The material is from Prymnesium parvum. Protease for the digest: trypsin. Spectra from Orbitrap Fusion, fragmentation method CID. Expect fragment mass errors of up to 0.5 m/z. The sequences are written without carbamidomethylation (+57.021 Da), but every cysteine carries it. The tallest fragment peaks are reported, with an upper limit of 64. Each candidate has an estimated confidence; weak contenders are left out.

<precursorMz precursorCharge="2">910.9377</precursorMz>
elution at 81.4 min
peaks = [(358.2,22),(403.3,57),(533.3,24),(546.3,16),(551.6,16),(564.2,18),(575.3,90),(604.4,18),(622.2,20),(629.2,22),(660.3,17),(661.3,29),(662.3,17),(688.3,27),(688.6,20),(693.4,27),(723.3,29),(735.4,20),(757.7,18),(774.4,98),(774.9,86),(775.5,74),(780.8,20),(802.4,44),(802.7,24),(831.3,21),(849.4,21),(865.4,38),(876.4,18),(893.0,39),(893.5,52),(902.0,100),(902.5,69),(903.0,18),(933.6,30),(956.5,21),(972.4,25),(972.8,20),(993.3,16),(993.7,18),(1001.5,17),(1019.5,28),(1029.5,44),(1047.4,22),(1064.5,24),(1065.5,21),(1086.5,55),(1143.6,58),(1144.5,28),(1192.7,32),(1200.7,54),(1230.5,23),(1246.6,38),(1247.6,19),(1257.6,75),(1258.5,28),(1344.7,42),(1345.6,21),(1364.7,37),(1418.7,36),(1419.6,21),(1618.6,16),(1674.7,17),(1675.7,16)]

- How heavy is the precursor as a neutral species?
  The calculation (m/z − 1.00728) × 2 returns 1819.861 Da.

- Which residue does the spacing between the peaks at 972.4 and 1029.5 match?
  For a gap of 57.1, the match is glycine (G), with residue mass 57.0.

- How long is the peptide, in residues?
  21 residues.

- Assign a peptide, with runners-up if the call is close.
  LFDTSGGGGGGLNLGDAGAGK
Probability correct: 0.99

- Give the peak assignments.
  358.2 is b3-H2O+; 403.3 is y5+; 546.3 is b5-H2O+; 564.2 is b5+; 575.3 is y7+; 629.2 is y16++; 660.3 is b7-H2O+; 661.3 is b7-NH3+; 688.3 is y8+; 723.3 is y18++; 735.4 is b8+; 774.4 is b9-H2O+; 780.8 is y19++; 802.4 is y9+; 831.3 is b10-H2O+; 849.4 is b10+; 902.0 is p-H2O++; 972.4 is y11+; 1001.5 is b12-H2O+; 1019.5 is b12+; 1029.5 is y12+; 1086.5 is y13+; 1143.6 is y14+; 1144.5 is y14+ M+1; 1200.7 is y15+; 1246.6 is b14+; 1247.6 is b14+ M+1; 1257.6 is y16+; 1258.5 is y16+ M+1; 1344.7 is y17+; 1345.6 is y17+ M+1; 1418.7 is b16+; 1419.6 is b16+ M+1; 1674.7 is b20+; 1675.7 is b20+ M+1